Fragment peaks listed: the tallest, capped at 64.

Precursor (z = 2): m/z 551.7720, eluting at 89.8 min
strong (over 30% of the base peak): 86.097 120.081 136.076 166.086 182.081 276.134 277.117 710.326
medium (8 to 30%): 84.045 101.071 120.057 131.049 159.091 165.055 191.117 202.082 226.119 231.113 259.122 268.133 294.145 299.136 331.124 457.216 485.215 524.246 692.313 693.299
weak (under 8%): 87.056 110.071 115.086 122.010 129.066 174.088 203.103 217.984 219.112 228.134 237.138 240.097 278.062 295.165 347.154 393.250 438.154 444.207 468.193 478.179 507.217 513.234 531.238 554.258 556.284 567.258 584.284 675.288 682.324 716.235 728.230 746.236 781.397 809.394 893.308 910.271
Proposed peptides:
1. PQPSNWVQF - 0.99
Formula: C52H71N13O14 | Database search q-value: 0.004 | Source protein: Adaptin ear-binding coat-associated protein 1 (NECAP1, Q8NC96) | Residues: 267-275 | Species: Homo sapiens | Order not fixed by the main ion series: P1-Q2, P3-N5
What each peak is: 84.045 Q-NH3 immonium, 87.056 N immonium, 101.071 Q immonium, 120.081 F immonium, 159.091 W immonium, 166.086 y1, 226.119 b2, 276.134 y2-H2O, 277.117 y2-NH3, 294.145 y2, 299.136 int. PSN, 485.215 int. PSNW, 507.217 b5-NH3, 524.246 b5, 584.284 int. PSNWV, 692.313 b6-H2O, 693.299 b6-NH3, 710.326 b6, 781.397 a7, 809.394 b7

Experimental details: The sample derives from Homo sapiens. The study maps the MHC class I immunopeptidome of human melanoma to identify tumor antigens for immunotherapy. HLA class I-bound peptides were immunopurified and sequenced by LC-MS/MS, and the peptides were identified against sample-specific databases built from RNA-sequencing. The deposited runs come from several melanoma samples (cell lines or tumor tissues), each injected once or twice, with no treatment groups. Experimental condition: extract: MHC class I immunoprecipitated peptides. Sample preparation did not include digestion with a protease. Acquired on orbitrap.